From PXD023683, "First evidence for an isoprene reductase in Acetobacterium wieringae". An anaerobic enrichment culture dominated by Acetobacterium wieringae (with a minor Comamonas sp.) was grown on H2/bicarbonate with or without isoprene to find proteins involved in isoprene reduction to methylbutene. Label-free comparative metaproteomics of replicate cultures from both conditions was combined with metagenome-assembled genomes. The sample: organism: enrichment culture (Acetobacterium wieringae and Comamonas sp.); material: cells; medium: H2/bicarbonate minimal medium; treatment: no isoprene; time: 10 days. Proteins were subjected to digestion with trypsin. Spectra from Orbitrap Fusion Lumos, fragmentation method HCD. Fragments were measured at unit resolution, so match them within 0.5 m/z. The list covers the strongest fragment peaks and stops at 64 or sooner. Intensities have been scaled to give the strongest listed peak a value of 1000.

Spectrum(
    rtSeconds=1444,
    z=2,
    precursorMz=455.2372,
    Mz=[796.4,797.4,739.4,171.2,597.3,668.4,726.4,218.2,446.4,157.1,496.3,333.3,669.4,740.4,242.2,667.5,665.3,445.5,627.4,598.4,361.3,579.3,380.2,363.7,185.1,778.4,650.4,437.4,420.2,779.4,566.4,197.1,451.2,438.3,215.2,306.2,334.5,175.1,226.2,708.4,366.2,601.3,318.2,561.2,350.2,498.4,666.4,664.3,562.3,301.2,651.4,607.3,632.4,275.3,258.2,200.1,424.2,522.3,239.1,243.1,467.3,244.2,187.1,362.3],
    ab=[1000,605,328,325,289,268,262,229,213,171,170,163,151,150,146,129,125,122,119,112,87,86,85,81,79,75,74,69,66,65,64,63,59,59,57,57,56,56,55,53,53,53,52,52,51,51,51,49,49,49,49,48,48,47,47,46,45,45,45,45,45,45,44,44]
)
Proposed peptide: LGAATYDAK
Conf.: very high, 99%
Modifications: none; Elemental formula: C40H64N10O14; Precursor mass error: -0.5 ppm; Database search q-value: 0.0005; Precursor neutral mass: 908.460 Da; Order not fixed by the main ion series: A8-K9
Annotated peaks: 218.2 y2; 333.3 y3; 496.3 y4; 597.3 y5; 668.4 y6; 739.4 y7; 796.4 y8; 171.2 b2; 242.2 b3; 579.3 y5-H2O; 650.4 y6-H2O; 361.3 y7-H2O^2; 778.4 y8-H2O; 446.4 p-H2O^2; 598.4 y5 iso1; 669.4 y6 iso1; 740.4 y7 iso1; 797.4 y8 iso1